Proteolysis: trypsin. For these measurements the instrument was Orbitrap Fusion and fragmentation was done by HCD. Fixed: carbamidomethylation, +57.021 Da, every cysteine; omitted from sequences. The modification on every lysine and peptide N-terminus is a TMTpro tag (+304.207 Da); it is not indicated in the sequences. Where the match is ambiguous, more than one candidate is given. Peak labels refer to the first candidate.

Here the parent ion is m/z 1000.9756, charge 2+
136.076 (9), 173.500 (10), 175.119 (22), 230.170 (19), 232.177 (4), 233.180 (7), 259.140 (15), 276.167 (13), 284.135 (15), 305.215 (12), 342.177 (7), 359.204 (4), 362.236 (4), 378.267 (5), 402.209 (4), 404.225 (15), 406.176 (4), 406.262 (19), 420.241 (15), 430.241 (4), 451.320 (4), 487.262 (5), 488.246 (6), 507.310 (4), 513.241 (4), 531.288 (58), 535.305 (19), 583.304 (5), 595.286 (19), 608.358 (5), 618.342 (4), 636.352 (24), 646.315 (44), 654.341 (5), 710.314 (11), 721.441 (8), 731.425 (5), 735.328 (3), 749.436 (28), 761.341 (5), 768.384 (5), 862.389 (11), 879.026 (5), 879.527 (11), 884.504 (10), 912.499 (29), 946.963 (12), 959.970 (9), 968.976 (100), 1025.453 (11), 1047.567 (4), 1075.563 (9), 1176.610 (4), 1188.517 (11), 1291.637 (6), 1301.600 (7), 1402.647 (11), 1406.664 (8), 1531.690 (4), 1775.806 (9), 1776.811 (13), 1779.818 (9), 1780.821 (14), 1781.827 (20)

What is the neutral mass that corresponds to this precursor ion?
With 1.00728 as the proton mass, (m/z − 1.00728) × 2 = 1999.937 Da.

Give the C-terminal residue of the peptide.
Arginine (R).

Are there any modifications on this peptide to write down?
Reportable modification: yes; oxidation on M12.

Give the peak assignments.
175.12	y1 +R
276.17	y2 +T
595.29	y5 +TAM[+15.9949]
710.31	y6 +D
406.26	b1 +T
535.31	b2 +E
636.35	b3 +T
749.44	b4 +L
912.50	b5 +Y
1075.56	b6 +Y
1176.61	b7 +T
1291.64	b8 +D
1406.66	b9 +D
259.14	y2-NH3
359.20	y3-CH4SO
406.18	y3-NH3
430.24	y4-CH4SO
531.29	y5-CH4SO
646.32	y6-CH4SO
761.34	y7-CH4SO
862.39	y8-CH4SO
1025.45	y9-CH4SO
1188.52	y10-CH4SO
1301.60	y11-CH4SO
1402.65	y12-CH4SO
1531.69	y13-CH4SO
618.34	b3-H2O
731.43	b4-H2O
378.27	a1
507.31	a2
608.36	a3
721.44	a4
884.50	a5
1047.57	a6
968.98	prec-CH4SO^2
136.08	Y immonium
305.22	whole tag

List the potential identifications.
1) TETLYYTDDTAM[+15.9949]TR 99%